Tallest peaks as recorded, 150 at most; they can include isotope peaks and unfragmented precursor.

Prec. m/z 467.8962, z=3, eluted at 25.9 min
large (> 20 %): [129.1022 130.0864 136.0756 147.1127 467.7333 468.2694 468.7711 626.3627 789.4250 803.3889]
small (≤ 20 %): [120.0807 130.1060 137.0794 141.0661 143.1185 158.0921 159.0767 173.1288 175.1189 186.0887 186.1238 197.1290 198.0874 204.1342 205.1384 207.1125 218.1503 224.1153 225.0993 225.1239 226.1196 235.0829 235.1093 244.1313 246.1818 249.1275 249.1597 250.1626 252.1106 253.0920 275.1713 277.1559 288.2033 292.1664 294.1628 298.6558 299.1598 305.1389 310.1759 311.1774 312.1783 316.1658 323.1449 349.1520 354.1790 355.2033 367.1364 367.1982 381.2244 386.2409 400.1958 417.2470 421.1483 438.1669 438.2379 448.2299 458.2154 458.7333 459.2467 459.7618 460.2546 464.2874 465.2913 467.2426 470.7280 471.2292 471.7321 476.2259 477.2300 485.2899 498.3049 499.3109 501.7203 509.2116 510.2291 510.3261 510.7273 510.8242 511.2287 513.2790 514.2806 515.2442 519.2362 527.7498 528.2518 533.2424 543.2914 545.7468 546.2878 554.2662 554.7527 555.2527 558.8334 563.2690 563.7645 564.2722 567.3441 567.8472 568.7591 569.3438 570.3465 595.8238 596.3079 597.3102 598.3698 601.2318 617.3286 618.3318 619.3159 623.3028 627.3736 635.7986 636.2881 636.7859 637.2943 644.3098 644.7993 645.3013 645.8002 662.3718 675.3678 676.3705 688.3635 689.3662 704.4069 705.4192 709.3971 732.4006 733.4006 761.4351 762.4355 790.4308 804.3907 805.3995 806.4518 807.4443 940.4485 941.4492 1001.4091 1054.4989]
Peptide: IYANHDAAEQ[+0.9840]LR, probability 99%
Formula: C60H92N18O21 | Share of listed intensity explained: 37% | Cleavages seen: 11 of 11 | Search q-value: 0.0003 | Protein match: Inter-alpha-trypsin inhibitor heavy chain 2 (itih2, A0A8C4NZU9) | Position in protein: 483-494 | Organism: Dicentrarchus labrax | Neutral mass: 1400.667 Da
Assignments: 136.08 -> immonium Y | 137.08 -> immonium Y 13C | 158.09 -> y_1-17 | 175.12 -> y_1 | 186.09 -> int AN | 207.11 -> int YA-28 | 224.12 -> int NH-28 | 225.10 -> int HD-28 | 235.11 -> int YA | 249.16 -> a_2 | 250.16 -> a_2 13C | 252.11 -> int NH | 253.09 -> int HD | 277.16 -> b_2 | 288.20 -> y_2 | 323.14 -> int ANH | 349.15 -> b_6-17^2 | 367.14 -> int NHD | 417.25 -> y_3 | 470.73 -> y_8^2 | 471.23 -> y_8^2 13C | 471.73 -> y_8^2 13C2 | 519.24 -> y_9-17^2 | 527.75 -> y_9^2 | 528.25 -> y_9^2 13C | 546.29 -> y_4 | 554.27 -> y_10-18^2 | 554.75 -> y_10-17^2 | 555.25 -> y_10-17^2 13C | 563.27 -> y_10^2 | 617.33 -> y_5 | 618.33 -> y_5 13C | 635.80 -> y_11-18^2 | 636.29 -> y_11-17^2 | 636.79 -> y_11-17^2 13C | 644.80 -> y_11^2 | 645.30 -> y_11^2 13C | 645.80 -> y_11^2 13C2 | 688.36 -> y_6 | 689.37 -> y_6 13C | 803.39 -> y_7 | 804.39 -> y_7 13C | 805.40 -> y_7 13C2 | 940.45 -> y_8 | 941.45 -> y_8 13C | 1054.50 -> y_9

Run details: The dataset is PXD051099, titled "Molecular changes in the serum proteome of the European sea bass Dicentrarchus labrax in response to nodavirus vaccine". Sample source (organism): Dicentrarchus labrax. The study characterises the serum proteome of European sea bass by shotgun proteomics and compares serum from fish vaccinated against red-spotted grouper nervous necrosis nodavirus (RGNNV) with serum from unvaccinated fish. Sample conditions: material: blood serum. Enzyme used for proteolysis: trypsin. Acquired on Orbitrap Exploris 480.